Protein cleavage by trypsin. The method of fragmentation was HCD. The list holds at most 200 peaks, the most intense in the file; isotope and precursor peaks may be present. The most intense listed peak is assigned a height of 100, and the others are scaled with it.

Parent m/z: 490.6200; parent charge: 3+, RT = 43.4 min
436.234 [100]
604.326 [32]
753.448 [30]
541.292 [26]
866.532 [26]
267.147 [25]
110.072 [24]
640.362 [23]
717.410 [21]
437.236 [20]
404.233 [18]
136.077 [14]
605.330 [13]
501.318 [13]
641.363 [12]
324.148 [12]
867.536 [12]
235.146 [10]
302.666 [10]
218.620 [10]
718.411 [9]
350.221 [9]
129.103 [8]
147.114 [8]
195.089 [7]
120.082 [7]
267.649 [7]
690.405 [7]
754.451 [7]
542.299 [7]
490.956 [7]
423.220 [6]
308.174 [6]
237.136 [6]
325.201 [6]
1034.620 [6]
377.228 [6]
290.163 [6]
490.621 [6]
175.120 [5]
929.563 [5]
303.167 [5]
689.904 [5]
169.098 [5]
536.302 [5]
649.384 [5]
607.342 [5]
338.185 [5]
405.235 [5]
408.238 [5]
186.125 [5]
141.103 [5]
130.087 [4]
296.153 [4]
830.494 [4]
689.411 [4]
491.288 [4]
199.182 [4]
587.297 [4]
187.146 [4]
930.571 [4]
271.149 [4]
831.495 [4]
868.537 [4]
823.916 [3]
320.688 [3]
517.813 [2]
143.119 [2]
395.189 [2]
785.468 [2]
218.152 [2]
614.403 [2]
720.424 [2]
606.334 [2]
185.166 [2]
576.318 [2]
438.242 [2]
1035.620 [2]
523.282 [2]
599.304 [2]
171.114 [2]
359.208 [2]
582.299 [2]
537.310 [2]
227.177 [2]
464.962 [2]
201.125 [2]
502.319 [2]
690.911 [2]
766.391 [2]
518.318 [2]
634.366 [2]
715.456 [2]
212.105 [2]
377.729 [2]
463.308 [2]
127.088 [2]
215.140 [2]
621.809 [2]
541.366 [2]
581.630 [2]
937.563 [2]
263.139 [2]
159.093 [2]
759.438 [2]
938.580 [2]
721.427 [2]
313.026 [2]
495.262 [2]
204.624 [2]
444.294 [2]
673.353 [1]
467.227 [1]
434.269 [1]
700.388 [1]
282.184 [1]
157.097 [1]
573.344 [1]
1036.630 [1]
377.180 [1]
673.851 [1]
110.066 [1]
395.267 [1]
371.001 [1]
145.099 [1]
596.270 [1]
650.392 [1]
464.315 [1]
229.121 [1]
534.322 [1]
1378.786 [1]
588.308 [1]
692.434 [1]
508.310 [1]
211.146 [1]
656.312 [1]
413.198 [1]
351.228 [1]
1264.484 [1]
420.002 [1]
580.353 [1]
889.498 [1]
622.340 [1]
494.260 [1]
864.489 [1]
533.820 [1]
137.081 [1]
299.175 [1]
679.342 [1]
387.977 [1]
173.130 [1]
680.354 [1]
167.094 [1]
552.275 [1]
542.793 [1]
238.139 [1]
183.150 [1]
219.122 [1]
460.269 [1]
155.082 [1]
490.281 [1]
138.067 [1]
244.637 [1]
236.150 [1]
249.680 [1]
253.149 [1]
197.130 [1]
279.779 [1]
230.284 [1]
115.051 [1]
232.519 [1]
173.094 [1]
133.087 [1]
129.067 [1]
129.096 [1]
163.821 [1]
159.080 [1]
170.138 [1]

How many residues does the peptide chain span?
Residue count: 13.

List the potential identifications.
1. HGLQPALLVHWAK (prob. 0.99)

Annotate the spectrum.
147.114: y1, 218.152: y2, 404.233: y3, 541.292: y4, 271.149: y4²⁺, 640.362: y5, 320.688: y5²⁺, 753.448: y6, 377.228: y6²⁺, 866.532: y7, 937.563: y8, 1034.620: y9, 517.813: y9²⁺, 195.089: b2, 308.174: b3, 436.234: b4, 218.620: b4²⁺, 267.147: b5²⁺, 604.326: b6, 302.666: b6²⁺, 717.410: b7, 359.208: b7²⁺, 830.494: b8, 929.563: b9, 533.820: b10²⁺, 129.103: y1-H2O, 130.087: y1-NH3, 201.125: y2-NH3, 523.282: y4-H2O, 290.163: b3-H2O, 587.297: b6-NH3, 700.388: b7-NH3, 167.094: a2, 408.238: a4, 689.411: a7, 490.621: precursor³⁺, 141.103: internal-PA-CO, 143.119: internal-GL-CO, 169.098: internal-PA, 171.114: internal-GL, 199.182: internal-LL-CO, 227.177: internal-LL, 237.136: internal-VH, 282.184: internal-PAL, 296.153: internal-HW-CO, 299.175: internal-GLQ, 324.148: internal-HW, 350.221: internal-LVH, 395.267: internal-PALL, 423.220: internal-VHW, 463.308: internal-LLVH, 536.302: internal-LVHW, 110.072: imm. H, 159.093: imm. W, 219.122: b4²⁺ isotope, 238.139: internal-VH isotope, 267.649: b5²⁺ isotope, 303.167: b6²⁺ isotope, 351.228: internal-LVH isotope, 377.729: y6²⁺ isotope, 405.235: y3 isotope, 437.236: b4 isotope, 438.242: b4 2nd isotope, 490.956: precursor³⁺ isotope, 491.288: precursor³⁺ 2nd isotope, 518.318: y9²⁺ isotope, 534.322: b10²⁺ isotope, 537.310: internal-LVHW isotope, 542.299: y4 isotope, 605.330: b6 isotope, 606.334: b6 2nd isotope, 641.363: y5 isotope, 718.411: b7 isotope, 754.451: y6 isotope, 831.495: b8 isotope, 867.536: y7 isotope, 868.537: y7 2nd isotope, 930.571: b9 isotope, 1035.620: y9 isotope, 1036.630: y9 2nd isotope

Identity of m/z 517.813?
m/z 517.813 represents y9²⁺, namely the last 9 residues (PALLVHWAK), charge 2+.